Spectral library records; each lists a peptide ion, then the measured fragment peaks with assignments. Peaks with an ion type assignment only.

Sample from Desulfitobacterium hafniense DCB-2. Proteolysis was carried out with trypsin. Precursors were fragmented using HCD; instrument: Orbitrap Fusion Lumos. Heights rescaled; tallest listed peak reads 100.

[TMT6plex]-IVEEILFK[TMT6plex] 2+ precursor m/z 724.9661
120.082 2 F immonium
201.125 2 internal VE-CO
229.120 5 internal VE
230.172 100 intact tag
243.135 1 internal EI
259.094 4 internal EE
315.262 32 a1
343.257 44 b1
354.169 1 internal EEI-H2O
358.164 9 internal VEE
372.179 3 internal EEI
376.279 28 y1
414.331 4 a2
442.326 21 b2
471.249 4 internal VEEI
485.264 2 internal EEIL
523.349 33 y2
543.375 6 a3
571.370 25 b3
636.433 27 y3
672.418 13 a4
700.413 64 b4
715.961 2 precursor-H2O++
749.518 16 y4
785.503 9 a5
813.498 42 b5
860.552 2 y5-H2O
878.562 12 y5
898.588 3 a6
926.583 30 b6
989.594 3 y6-H2O
1007.605 17 y6
1045.658 2 a7
1073.653 8 b7
1106.674 27 y7
Match probability: 0.99

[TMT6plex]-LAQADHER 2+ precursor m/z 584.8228
102.056 4 E immonium
110.072 41 H immonium
158.094 4 y1-NH3
175.120 52 y1
230.172 56 intact tag
239.116 10 internal HE-CO
249.100 6 internal HE-H2O
267.111 11 internal HE
287.137 5 y2-NH3
304.165 5 y2
315.262 20 a1
343.257 14 b1
414.295 11 b2
424.198 10 y3-NH3
433.244 6 b6++
441.224 100 y3
497.765 5 b7++
542.355 18 b3
575.818 9 precursor-H2O++
576.309 9 precursor-NH3++
613.392 12 b4
728.421 72 b5
826.389 15 y7
Match probability: 0.99

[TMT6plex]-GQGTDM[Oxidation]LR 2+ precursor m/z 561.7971
112.088 2 R-NH3 immonium
158.094 6 y1-NH3
175.120 19 y1
230.172 10 intact tag
271.179 5 y2-NH3
287.194 4 b1
288.205 3 y2
371.243 27 y3-CH4SO
387.259 6 a2
415.254 5 b2
435.242 3 y3
472.276 5 b3
529.797 100 precursor-CH4SO++
545.329 3 a4
555.313 1 b4-H2O
573.323 4 b4
644.338 2 y6-CH4SO
660.356 7 a5
670.342 2 b5-H2O
688.351 42 b5
771.389 14 b6-CH4SO
835.387 3 b6
884.473 4 b7-CH4SO
Match probability: 0.99

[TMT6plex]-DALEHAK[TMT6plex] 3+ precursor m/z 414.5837
102.056 10 E immonium
110.072 100 H immonium
209.105 5 internal HA
230.172 25 intact tag
292.692 12 y3++
345.200 31 b1
376.279 47 y1
388.243 17 a2
416.238 57 b2
447.317 79 y2
501.328 17 a3
529.323 43 b3
584.377 8 y3
630.372 17 a4
658.367 47 b4
Match probability: 0.95

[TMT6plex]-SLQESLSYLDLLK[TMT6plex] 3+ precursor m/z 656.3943
102.056 7 E immonium
136.077 69 Y immonium
173.130 6 internal SL-CO
183.114 6 internal SL-H2O
201.125 15 internal SL
223.109 17 internal SY-CO
229.120 9 internal LD
230.172 39 intact tag
251.104 10 internal SY
317.204 6 b1
376.279 100 y1
392.184 8 internal YLD
430.289 22 b2
489.363 58 y2
530.354 5 a3
558.349 40 b3
602.449 28 y3
659.396 6 a4
687.392 35 b4
717.475 40 y4
746.432 6 a5
756.413 19 b5-H2O
774.424 47 b5
830.559 10 y5
859.514 7 a6
869.497 5 b6-H2O
887.510 13 b6
956.530 49 b7-H2O
974.539 24 b7
1137.602 5 b8
1138.603 6 b8 iso1
1365.715 9 b10
Match probability: 0.99

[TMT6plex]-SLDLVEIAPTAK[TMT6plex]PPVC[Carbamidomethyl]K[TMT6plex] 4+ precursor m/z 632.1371
102.056 8 E immonium
171.114 3 internal PT-CO
181.099 4 internal PT-H2O
197.130 3 internal PV
199.109 3 internal PT
229.120 3 internal LD
230.172 53 intact tag
317.205 3 b1
366.721 3 y4++
376.279 16 y1
415.248 13 y5++
429.307 5 internal AK[TMT6plex]
430.290 4 b2
530.355 6 internal TAK[TMT6plex]
536.312 15 y2
545.319 54 b3
593.878 7 y6++
627.409 25 internal PTAK[TMT6plex]
629.398 8 y7++
635.381 4 y3
658.404 71 b4
679.922 8 y8++
719.443 3 y9-H2O++
728.448 73 y9++
732.434 21 y4
757.473 47 b5
763.967 8 y10++
829.488 69 y5
858.521 8 a6
886.516 100 b6
999.601 7 b7
1070.639 5 b8
Match probability: 0.99